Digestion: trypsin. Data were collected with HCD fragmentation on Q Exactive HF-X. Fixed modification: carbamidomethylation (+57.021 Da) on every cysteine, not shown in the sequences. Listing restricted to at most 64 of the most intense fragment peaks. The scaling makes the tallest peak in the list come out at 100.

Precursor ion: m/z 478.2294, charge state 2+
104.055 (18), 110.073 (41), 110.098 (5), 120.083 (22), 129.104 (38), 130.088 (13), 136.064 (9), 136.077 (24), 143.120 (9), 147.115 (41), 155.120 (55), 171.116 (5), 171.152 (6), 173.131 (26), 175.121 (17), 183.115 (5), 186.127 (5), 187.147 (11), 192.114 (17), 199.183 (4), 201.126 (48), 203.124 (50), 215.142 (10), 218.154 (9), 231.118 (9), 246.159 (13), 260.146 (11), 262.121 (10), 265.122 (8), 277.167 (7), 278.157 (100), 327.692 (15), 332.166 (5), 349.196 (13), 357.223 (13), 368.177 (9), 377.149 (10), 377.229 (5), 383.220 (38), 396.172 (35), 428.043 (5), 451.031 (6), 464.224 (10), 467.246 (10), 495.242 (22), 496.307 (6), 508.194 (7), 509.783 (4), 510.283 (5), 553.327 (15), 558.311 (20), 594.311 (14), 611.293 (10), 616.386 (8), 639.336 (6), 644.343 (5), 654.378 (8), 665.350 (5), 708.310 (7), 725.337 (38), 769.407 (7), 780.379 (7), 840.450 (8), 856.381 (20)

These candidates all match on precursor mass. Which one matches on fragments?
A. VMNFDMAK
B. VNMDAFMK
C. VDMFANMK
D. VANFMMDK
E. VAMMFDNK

Option A, VMNFDMAK. Matched b and y ion counts: 8 for A, 4 for B, 3 for C, 3 for D and 3 for E.

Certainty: confident
Annotation: 104.055 M immonium; 120.083 F immonium; 129.104 y1-H2O; 130.088 y1-NH3; 147.115 y1; 201.126 y2-NH3; 203.124 a2; 218.154 y2; 231.118 b2; 332.166 y3-NH3; 349.196 y3; 377.149 int. NFD; 464.224 y4; 508.194 int. MNFD; 611.293 y5; 708.310 y6-NH3; 725.337 y6; 856.381 y7